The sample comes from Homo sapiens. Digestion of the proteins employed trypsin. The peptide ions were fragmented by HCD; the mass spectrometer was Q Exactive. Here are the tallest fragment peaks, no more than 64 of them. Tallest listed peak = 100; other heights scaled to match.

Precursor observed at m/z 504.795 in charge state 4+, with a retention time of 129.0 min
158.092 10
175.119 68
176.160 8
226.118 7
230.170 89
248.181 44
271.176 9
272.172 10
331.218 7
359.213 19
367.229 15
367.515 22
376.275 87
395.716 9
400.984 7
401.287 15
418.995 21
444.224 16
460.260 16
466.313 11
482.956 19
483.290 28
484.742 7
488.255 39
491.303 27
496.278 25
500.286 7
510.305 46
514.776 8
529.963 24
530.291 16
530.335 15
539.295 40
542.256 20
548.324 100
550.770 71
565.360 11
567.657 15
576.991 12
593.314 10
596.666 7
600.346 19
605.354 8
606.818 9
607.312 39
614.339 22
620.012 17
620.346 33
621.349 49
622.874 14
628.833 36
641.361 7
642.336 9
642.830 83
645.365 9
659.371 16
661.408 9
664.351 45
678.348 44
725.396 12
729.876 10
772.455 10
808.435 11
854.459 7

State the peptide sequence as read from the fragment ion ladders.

The neutral mass calculated from the precursor m/z 504.795 and charge 4+ is 2015.151 Da.

Reading the y ions from the C-terminus, with water plus a proton (19.018) as the start:
y1 175.119: +156.101 = R
y3 401.287: +226.168 = tentatively L/I + L/I
y4 530.335: +129.048 = E
y5 659.371: +129.036 = E
y6 772.455: +113.084 = L/I
Between the last y ion and the whole peptide (MH+): 1243.70 = residues left unassigned

b fragments, read from the N-terminus, starting with one proton (1.007):
b1 359.213: +358.206 = E with the terminal +229.16
b2 488.255: +129.042 = E

Across the two ladders, b 488.255 to the complement of y 772.455: 756.46 = residues left unassigned

Putting the steps together: (tmt)-EE<gap 756.46>LEE<gap 226.168>R. This is not a full sequence. I and L are not distinguished.

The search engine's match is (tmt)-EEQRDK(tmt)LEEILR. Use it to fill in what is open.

QRDK(tmt) weighs 756.445, for the gap of 756.46.
IL weighs 226.168, for the gap of 226.168.
Whole peptide: calculated 2015.142 Da, measured 2015.151.

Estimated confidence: very strong
Assigned peaks: 158.09 y1-NH3+, 175.12 y1+, 230.17 intact tag, 271.18 y2-NH3+, 331.22 a1+, 359.21 b1+, 401.29 y3+, 444.22 b5++, 460.26 a2+, 488.26 b2+, 496.28 b8+++, 500.29 precursor-H2O++++, 510.31 y10+++, 530.34 y4+, 539.30 b9+++, 565.36 y7++, 576.99 b10+++, 614.34 b6-NH3++, 622.87 y8++, 641.36 y5-H2O+, 659.37 y5+, 772.46 y6+, 808.44 b9++